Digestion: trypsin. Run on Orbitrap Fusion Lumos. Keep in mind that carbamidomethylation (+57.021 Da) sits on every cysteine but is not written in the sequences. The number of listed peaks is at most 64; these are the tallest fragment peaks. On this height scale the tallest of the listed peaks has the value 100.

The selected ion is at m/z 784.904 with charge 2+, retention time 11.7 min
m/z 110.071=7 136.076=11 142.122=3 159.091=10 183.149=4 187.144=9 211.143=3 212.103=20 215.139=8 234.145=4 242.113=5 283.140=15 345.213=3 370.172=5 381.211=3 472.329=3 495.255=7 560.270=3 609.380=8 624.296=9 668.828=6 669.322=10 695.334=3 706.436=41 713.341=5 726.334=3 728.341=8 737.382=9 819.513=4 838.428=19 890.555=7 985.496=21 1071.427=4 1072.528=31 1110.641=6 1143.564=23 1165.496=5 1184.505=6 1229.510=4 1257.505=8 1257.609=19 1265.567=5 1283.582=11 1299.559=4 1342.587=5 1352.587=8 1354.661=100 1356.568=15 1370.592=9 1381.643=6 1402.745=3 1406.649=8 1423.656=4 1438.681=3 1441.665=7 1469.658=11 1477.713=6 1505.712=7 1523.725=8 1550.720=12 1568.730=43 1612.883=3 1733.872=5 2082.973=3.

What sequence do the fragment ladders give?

The precursor has m/z 784.904 and charge 2+, which gives a neutral mass of 1567.793 Da.

y ladder from the C-terminus, baseline water + proton = 19.018:
y2 234.145: +215.127 = a gap (could be K + S, in either order)
y3 381.211: +147.066 = F
y4 495.255: +114.044 = N
y5 624.296: +129.041 = E
y6 737.382: +113.086 = L/I
y7 838.428: +101.046 = T
y8 985.496: +147.068 = F
y9 1072.528: +87.032 = S
y10 1143.564: +71.036 = A
y11 1257.609: +114.045 = N
y12 1354.661: +97.052 = P
From the last y ion up to MH+: 214.14 = a gap (could be L/I + T, in either order)

The steps fix [214.14 Da]PNASFTLENF[215.127 Da], where a mass stands for residues that they leave open. L = Leu or Ile.

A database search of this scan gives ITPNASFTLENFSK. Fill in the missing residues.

IT accounts for the 214.14 gap (calc. 214.132).
SK accounts for the 215.127 gap (calc. 215.127).
Whole peptide: calculated 1567.788 Da, measured 1567.793.

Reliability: 99%
Fragment ions:
ion	m/z
a2	187.144
int. PN	212.103
b2	215.139
y2	234.145
int. PNA	283.140
int. PNAS	370.172
y3	381.211
y4	495.255
y5	624.296
y12-H2O²⁺	668.828
y12-NH3²⁺	669.322
y6	737.382
y7	838.428
y8	985.496
y9	1072.528
y10	1143.564
y11	1257.609
y12	1354.661
y13-NH3	1438.681